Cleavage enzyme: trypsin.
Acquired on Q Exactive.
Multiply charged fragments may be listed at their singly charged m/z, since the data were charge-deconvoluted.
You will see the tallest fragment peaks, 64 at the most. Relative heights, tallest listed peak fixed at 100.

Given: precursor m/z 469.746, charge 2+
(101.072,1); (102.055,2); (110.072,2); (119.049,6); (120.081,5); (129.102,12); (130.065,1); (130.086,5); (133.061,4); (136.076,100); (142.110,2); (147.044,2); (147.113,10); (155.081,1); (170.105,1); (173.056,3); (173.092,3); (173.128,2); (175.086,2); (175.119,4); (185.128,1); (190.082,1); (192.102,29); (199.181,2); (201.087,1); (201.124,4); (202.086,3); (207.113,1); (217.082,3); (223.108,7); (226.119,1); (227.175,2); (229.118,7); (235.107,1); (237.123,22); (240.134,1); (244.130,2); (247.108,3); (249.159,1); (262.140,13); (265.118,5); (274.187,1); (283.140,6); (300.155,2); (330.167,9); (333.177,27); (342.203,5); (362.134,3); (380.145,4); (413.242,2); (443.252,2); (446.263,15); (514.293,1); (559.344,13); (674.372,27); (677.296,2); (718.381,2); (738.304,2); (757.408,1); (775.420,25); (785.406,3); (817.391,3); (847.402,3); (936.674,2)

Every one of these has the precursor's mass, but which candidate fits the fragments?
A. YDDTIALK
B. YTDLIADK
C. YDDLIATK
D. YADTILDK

Selected: B, YTDLIADK.

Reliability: 0.99
Ion assignments:
y1: 147.113
y2: 262.140
y3: 333.177
y4: 446.263
y5: 559.344
y6: 674.372
y7: 775.420
b2: 265.118
b3: 380.145
y1-H2O: 129.102
y1-NH3: 130.086
y2-H2O: 244.130
y7-H2O: 757.408
b2-H2O: 247.108
b3-H2O: 362.134
a2: 237.123
internal-IA: 185.128
internal-LI-CO: 199.181
internal-DL-CO: 201.124
internal-TD: 217.082
internal-LI: 227.175
internal-DL: 229.118
internal-IAD: 300.155
internal-TDL: 330.167
internal-DLI: 342.203
internal-DLIA: 413.242
internal-TDLI: 443.252
imm Y: 136.076